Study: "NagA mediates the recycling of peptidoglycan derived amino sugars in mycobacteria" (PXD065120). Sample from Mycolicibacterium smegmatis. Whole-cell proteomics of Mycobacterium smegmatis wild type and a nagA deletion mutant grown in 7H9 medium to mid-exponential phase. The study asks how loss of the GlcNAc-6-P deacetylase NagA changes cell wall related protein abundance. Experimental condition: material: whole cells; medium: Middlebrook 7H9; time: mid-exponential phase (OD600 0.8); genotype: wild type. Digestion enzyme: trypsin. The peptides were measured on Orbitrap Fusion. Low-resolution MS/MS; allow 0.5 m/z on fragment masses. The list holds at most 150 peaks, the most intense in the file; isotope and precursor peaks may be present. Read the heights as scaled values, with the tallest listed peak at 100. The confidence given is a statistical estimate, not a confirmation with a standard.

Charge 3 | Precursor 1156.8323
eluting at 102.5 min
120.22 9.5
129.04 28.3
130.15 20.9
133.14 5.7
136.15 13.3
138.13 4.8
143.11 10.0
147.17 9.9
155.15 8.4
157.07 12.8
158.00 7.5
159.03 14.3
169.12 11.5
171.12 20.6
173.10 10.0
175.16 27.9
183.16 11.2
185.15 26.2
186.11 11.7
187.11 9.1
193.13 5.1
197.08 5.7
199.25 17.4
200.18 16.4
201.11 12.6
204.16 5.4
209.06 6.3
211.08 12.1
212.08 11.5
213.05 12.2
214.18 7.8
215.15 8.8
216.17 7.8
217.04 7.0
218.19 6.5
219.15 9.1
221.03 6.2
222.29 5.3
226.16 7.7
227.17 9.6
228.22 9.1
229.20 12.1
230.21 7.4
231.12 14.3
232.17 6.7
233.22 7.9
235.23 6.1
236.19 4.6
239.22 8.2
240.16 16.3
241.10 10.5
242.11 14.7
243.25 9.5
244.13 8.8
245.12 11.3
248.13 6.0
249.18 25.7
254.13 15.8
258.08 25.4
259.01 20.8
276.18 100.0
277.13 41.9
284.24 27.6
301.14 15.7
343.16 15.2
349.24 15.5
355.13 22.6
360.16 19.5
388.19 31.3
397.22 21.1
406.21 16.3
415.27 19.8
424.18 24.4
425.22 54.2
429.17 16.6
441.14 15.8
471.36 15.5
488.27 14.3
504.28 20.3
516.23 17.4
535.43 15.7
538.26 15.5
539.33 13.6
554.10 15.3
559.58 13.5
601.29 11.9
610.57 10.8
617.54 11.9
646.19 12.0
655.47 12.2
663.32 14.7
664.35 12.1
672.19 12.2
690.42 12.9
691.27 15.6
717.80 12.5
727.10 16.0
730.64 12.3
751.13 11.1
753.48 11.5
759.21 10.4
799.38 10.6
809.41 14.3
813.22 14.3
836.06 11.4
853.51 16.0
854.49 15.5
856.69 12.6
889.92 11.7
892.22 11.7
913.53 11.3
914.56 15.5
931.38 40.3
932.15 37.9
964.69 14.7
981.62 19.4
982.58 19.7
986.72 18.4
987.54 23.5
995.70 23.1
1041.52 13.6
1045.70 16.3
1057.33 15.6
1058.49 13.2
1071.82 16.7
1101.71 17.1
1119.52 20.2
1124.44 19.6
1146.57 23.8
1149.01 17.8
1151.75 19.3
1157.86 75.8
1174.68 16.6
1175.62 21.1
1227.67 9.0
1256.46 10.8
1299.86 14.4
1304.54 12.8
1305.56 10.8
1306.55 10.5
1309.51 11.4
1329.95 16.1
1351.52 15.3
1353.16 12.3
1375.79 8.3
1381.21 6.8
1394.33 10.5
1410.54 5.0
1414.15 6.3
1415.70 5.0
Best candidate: EFEQM[+15.9949]EM[+15.9949]EFFVEPSTAAEWHQYWIDTR (0.99)
Theoretical neutral mass: 3467.4751 Da | Error: -0.0 ppm | Matched intensity: 18% | Backbone bonds with an ion: 9 of 26 | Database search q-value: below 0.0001 | Protein match: Glycine--tRNA ligase (glyS, A0R0R9)
Fragment annotation:
  276.18 y2
  931.38 y15++
  388.19 b3-H2O
  175.16 y1
  249.18 a2
  995.70 y16++
  504.28 y4
  981.62 y7
  516.23 b4-H2O
  406.21 b3
  853.51 y6 or b13++
  159.03 imm W
  136.15 imm Y
  690.42 y5
  1304.54 y9
  1305.56 y9 isotope
  120.22 imm F
  1381.21 b22-H2O++
  1415.70 y10-H2O